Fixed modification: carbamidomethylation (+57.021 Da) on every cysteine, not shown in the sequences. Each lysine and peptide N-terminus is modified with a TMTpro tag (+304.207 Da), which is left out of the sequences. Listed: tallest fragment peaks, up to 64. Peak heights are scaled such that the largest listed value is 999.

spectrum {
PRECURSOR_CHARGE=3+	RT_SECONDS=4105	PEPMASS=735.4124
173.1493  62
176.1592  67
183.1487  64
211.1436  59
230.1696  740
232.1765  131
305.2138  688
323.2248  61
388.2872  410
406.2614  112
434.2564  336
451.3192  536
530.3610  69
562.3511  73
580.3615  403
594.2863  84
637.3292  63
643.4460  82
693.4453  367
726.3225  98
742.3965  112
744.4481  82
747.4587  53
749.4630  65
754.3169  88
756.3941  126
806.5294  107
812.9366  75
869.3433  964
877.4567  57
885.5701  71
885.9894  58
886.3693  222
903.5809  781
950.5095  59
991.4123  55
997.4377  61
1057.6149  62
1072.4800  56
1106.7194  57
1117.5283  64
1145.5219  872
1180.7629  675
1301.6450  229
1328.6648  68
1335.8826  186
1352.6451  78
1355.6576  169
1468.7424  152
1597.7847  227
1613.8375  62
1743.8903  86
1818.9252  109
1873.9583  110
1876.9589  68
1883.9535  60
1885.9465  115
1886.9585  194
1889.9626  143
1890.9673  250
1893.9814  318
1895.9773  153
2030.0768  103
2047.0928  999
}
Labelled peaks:
* 451.3192 = y1 +K
* 580.3615 = y2 +E
* 693.4453 = y3 +L
* 806.5294 = y4 +L
* 903.5809 = y5 +P
* 1335.8826 = y6 +K
* 885.9894 = y9^2 +CCD
* 434.2564 = b1 +E
* 594.2863 = b2 +C
* 754.3169 = b3 +C
* 869.3433 = b4 +D
* 1301.6450 = b5 +K
* 756.3941 = b7^2 +PL
* 812.9366 = b8^2 +L
* 877.4567 = b9^2 +E
* 562.3511 = y2-H2O
* 885.5701 = y5-H2O
* 406.2614 = a1
* 726.3225 = a3
* 643.4460 = KPL internal
* 305.2138 = tag ion
Likeliest peptide: ECCDKPLLEK, 0.99
Mass error: -0.4 ppm | Bond coverage: 9 of 9 | Taxon: Bos taurus | Observed mass: 2203.215 Da

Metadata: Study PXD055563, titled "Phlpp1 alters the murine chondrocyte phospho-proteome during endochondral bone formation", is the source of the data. The sample was sourced from Mus musculus. The peptides come from proteins digested with trypsin. The mass spectrometer used for acquisition was Orbitrap Fusion Lumos.